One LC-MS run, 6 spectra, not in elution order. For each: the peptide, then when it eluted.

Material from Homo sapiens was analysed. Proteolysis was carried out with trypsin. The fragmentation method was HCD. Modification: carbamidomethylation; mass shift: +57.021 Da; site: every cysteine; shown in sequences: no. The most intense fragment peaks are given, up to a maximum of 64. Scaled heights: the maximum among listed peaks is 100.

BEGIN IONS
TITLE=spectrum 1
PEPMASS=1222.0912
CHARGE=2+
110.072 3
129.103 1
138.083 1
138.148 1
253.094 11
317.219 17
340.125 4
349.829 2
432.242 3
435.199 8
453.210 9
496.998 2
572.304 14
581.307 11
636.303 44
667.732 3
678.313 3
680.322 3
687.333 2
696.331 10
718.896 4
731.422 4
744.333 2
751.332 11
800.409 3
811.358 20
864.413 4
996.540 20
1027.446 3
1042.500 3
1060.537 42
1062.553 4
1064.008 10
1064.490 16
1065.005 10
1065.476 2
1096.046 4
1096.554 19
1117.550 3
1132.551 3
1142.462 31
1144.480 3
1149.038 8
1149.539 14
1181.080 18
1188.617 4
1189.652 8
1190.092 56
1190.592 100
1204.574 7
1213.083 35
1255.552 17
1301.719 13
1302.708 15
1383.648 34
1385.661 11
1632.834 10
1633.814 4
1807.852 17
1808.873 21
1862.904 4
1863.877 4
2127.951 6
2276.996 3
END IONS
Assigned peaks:
y3 317.22
y4 432.24
y6 636.30
y7 751.33
y8 864.41
y10 1060.54
y11 1188.62
y12 1301.72
y15 1632.83
y20^2+ 1096.05
b2 253.09
b3 340.13
b4 453.21
b5 581.31
b6 696.33
b7 811.36
b9 1027.45
b10 1142.46
b11 1255.55
b12 1383.65
b16 1807.85
b21^2+ 1149.04
y1-18 129.10
y6-64 572.30
y7-64 687.33
y10-64 996.54
b4-18 435.20
b6-18 678.31
parent-64^2+ 1190.09
parent-18^2+ 1213.08
immonium H 110.07
b21^2+ isotope 1149.54
parent-64^2+ isotope 1190.59
Proposed peptide: HDSIKDDSEDLKPVIDGM[Oxidation]DGIK
Conf.: confident
Also possible: n/a
Recorded at 41.1 min

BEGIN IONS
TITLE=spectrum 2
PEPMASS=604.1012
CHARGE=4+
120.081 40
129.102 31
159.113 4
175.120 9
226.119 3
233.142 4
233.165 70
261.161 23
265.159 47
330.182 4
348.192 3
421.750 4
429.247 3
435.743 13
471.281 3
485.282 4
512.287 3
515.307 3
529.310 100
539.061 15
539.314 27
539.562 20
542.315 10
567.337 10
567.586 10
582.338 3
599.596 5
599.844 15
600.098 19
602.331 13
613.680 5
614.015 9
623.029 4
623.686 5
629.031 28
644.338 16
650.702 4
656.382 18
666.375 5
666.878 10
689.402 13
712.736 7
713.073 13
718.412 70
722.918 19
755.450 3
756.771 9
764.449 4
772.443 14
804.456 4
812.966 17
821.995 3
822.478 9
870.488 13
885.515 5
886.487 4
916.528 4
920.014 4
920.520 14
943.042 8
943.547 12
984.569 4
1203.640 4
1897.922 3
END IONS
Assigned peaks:
y1 175.12
y4 529.31
y4^2+ 265.16
y5 644.34
y6 772.44
y7 886.49
y10 1203.64
y10^2+ 602.33
y11^2+ 666.38
y12^2+ 722.92
y13^3+ 515.31
y16^2+ 920.01
y16^3+ 613.68
y17^3+ 656.38
y18^3+ 689.40
y19^3+ 718.41
y19^4+ 539.06
b2 261.16
b3 348.19
b8 870.49
b8^2+ 435.74
b9^2+ 485.28
b14^2+ 764.45
b16^2+ 885.52
b17^2+ 943.04
b17^3+ 629.03
y4-17 512.29
b3-18 330.18
b4-18 429.25
b14-18^2+ 755.45
b15-17^2+ 812.97
a2 233.17
parent-18^4+ 599.60
parent-17^4+ 599.84
immonium F 120.08
y19^4+ isotope 539.31
y19^4+ 2nd isotope 539.56
parent-17^4+ isotope 600.10
y16^3+ isotope 614.02
b17^2+ isotope 943.55
Proposed peptide: FLSVKASHVLKGFLNKDPKER
Conf.: confident
Also possible: n/a
Recorded at 43.8 min

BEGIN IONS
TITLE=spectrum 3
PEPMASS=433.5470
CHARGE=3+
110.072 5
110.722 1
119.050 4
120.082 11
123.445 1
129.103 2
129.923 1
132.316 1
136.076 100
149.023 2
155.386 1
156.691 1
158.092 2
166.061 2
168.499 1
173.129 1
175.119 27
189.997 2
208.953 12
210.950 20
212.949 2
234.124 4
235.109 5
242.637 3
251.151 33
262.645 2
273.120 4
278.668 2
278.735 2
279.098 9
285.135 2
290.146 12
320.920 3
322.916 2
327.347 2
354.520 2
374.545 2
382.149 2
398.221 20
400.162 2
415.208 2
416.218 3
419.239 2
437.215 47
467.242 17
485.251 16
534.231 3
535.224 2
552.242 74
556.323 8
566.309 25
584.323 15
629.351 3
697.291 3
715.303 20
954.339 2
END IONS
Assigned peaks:
y1 175.12
y2 290.15
y3 437.22
y4 552.24
y5 715.30
b2 251.15
b3 398.22
b4 485.25
b5 584.32
y1-17 158.09
y2-17 273.12
y4-18 534.23
y5-18 697.29
b4-18 467.24
b4-18^2+ 234.12
b5-18 566.31
a5 556.32
int. FS 235.11
int. YD 279.10
int. HF 285.14
immonium H 110.07
immonium F 120.08
immonium Y 136.08
Proposed peptide: LHFSVYDFDR
Conf.: confident
Also possible: n/a
Recorded at 33.5 min

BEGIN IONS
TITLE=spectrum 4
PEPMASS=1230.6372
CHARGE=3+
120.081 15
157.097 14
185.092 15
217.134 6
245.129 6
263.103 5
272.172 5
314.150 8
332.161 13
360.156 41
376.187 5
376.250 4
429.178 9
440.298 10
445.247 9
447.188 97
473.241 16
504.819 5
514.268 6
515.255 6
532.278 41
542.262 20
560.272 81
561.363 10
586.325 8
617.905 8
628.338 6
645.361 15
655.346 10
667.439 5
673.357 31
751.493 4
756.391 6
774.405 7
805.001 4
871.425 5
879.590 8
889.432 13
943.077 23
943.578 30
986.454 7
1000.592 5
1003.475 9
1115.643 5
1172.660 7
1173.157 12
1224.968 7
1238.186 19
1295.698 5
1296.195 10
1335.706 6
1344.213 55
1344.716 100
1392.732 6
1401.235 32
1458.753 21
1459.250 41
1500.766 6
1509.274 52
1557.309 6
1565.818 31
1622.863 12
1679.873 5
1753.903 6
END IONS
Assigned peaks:
y2 272.17
y6 751.49
y6^2+ 376.25
y7 879.59
y7^2+ 440.30
y8^2+ 504.82
y9^2+ 561.36
y10^2+ 617.91
y11^2+ 667.44
y13^2+ 805.00
y15^2+ 943.08
y16^2+ 1000.59
y18^2+ 1115.64
y19^2+ 1172.66
y20^2+ 1238.19
y21^2+ 1295.70
y22^2+ 1344.21
y23^2+ 1401.24
y24^2+ 1458.75
y25^2+ 1509.27
y26^2+ 1565.82
y28^2+ 1679.87
b2 185.09
b3 332.16
b4 447.19
b5 560.27
b6 673.36
b7 774.41
b8 889.43
b9 1003.48
y22-17^2+ 1335.71
y23-17^2+ 1392.73
y25-17^2+ 1500.77
y26-17^2+ 1557.31
b3-18 314.15
b4-18 429.18
b5-18 542.26
b6-18 655.35
b7-18 756.39
b8-18 871.43
b9-17 986.45
a2 157.10
a5 532.28
a6 645.36
parent-17^3+ 1224.97
int. PF-28 217.13
int. PF 245.13
int. FD 263.10
int. PFD 360.16
int. FDI 376.19
int. PFDI 473.24
int. PFDII 586.33
immonium F 120.08
y15^2+ isotope 943.58
y19^2+ isotope 1173.16
y21^2+ isotope 1296.20
y22^2+ isotope 1344.72
y24^2+ isotope 1459.25
Proposed peptide: SPFDIITDNPDMNTEDYLFQVILEKPIRIPR
Conf.: confident
Also possible: n/a
Recorded at 61.9 min

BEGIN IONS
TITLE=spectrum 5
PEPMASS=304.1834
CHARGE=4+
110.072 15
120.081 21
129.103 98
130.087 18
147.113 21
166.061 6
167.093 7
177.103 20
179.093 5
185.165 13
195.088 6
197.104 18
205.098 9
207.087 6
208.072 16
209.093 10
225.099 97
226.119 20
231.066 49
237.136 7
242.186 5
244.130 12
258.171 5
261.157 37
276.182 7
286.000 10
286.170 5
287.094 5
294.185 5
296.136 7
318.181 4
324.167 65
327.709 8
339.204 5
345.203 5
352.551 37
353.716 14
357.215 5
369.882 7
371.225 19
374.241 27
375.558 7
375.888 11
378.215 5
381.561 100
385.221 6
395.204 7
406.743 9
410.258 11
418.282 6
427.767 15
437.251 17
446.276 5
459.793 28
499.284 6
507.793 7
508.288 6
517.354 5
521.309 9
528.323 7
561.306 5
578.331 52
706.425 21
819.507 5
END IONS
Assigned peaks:
y1 147.11
y2 261.16
y3 374.24
y4 521.31
y5 578.33
y6 706.43
y6^2+ 353.72
y7 819.51
y7^2+ 410.26
y8^2+ 459.79
y9^2+ 528.32
y9^3+ 352.55
y10^3+ 381.56
b3 296.14
b4 395.20
b5 508.29
y1-18 129.10
y1-17 130.09
y2-17 244.13
y3-17 357.22
y5-17 561.31
y6-17^2+ 345.20
int. GF-28 177.10
int. SH-28 197.10
int. GF 205.10
int. SH-18 207.09
int. SH 225.10
int. HV 237.14
int. LK 242.19
int. GFL 318.18
int. SHV 324.17
int. SHVL 437.25
int. LKGF 446.28
immonium H 110.07
immonium F 120.08
Proposed peptide: ASHVLKGFLNK
Conf.: confident
Also possible: n/a
Recorded at 38.8 min

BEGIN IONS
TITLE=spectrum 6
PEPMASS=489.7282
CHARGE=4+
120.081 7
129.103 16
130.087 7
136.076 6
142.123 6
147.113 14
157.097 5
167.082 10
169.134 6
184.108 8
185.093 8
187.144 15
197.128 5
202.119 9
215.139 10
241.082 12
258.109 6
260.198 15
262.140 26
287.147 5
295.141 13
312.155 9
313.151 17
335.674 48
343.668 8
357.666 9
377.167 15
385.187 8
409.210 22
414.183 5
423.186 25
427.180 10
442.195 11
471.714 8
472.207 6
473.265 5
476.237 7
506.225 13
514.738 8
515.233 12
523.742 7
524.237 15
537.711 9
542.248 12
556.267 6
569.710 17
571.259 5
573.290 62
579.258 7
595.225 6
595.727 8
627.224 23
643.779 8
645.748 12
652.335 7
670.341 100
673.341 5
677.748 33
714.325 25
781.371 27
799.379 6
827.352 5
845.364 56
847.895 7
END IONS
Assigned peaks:
y1 147.11
y2 262.14
y3 377.17
y4 476.24
y5 573.29
y5^2+ 287.15
y6 670.34
y6^2+ 335.67
y7 799.38
y10^2+ 556.27
b6 714.33
b6^2+ 357.67
b7 845.36
b7^2+ 423.19
b8^2+ 471.71
b9^2+ 515.23
b10^2+ 579.26
b11^2+ 643.78
y1-18 129.10
y1-17 130.09
y6-18 652.34
y7-18 781.37
b7-18 827.35
b7-18^2+ 414.18
b9-18^2+ 506.23
int. PS-28 157.10
int. PS-18 167.08
int. PV-28 169.13
int. PS 185.09
int. PV 197.13
int. QE 258.11
int. PSQ-18 295.14
int. PVD 312.16
int. PSQ 313.15
int. PPVD 409.21
int. PVDD 427.18
int. PSQE 442.20
int. PPVDD 524.24
Proposed peptide: KHM[Oxidation]DSVMPSQEPPVDDK
Conf.: confident
Also possible: n/a
Recorded at 33.3 min